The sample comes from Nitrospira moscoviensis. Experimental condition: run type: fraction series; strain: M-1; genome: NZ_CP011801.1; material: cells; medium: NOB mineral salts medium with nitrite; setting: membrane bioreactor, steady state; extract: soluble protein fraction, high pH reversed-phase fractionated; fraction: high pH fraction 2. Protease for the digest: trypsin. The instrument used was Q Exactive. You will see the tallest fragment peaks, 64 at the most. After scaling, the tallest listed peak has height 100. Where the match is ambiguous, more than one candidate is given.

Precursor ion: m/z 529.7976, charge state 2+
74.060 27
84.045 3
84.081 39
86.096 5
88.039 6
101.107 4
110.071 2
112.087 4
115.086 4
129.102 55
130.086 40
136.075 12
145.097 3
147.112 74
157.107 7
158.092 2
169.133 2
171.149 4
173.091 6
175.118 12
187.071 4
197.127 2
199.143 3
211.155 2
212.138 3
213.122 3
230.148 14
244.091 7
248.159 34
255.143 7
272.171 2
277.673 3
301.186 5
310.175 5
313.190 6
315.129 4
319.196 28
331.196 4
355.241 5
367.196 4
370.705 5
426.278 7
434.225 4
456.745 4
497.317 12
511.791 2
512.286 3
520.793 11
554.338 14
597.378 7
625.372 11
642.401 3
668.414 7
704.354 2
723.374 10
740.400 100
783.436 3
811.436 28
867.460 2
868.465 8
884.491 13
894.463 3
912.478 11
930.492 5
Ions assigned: 147.11 is y1 +K | 248.16 is y2 +T | 319.20 is y3 +A | 434.23 is y4 +D | 704.35 is y8 | 355.24 is b3 +RVV | 426.28 is b4 +A | 497.32 is b5 +A | 554.34 is b6 +G | 277.67 is b6++ | 625.37 is b7 +A | 313.19 is b7++ | 740.40 is b8 +D | 370.71 is b8++ | 811.44 is b9 +A | 912.48 is b10 +T | 456.75 is b10++ | 129.10 is y1-H2O | 130.09 is y1-NH3 | 230.15 is y2-H2O | 301.19 is y3-H2O | 723.37 is b8-NH3 | 894.46 is b10-H2O | 597.38 is a7 | 783.44 is a9 | 884.49 is a10 | 520.79 is p-H2O++ | 145.10 is internal AT-CO | 171.15 is internal VV-CO | 173.09 is internal AT | 187.07 is internal AD | 199.14 is internal VV | 244.09 is internal GAD | 315.13 is internal AGAD | 74.06 is imm(T) | 84.08 is imm(K-NH3) | 88.04 is imm(D) | 101.11 is imm(K) | 112.09 is imm(R-NH3)
First choice: RVVAAGADATK [secure]
Chemical formula: C44H79N15O15
Intensity explained: 85%
Backbone bonds with an ion: 8 of 10
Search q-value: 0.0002
From protein: CBS domain-containing protein (NITMOv2_1775, A0A0K2GB69)
Observed mass: 1057.581 Da